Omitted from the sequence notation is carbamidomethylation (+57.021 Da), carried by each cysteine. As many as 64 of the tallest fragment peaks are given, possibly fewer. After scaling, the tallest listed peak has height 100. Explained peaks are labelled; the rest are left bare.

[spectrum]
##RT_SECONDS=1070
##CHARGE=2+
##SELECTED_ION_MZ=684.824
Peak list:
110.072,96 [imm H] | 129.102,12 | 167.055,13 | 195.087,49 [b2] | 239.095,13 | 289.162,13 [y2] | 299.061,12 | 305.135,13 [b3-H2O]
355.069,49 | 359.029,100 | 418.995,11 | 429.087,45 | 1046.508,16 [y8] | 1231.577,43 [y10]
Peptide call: HGQSQWNLENR
Assignment confidence: probable, 90%
Next best: none in contention
PTMs: none | Elemental formula: C57H85N21O19 | Monoisotopic mass: 1367.6331 Da | Cleavages seen: 4 of 10 | Protein's organism: Caulobacter vibrioides

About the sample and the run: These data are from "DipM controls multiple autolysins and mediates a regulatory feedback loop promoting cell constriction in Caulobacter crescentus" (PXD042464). In terms of species, the sample is from Caulobacter vibrioides. The sample: strain: NA1000 derivative; material: cells; extract: anti-FLAG co-immunoprecipitation after formaldehyde crosslinking. The peptides result from digestion with trypsin. Setup: Q Exactive Plus, HCD.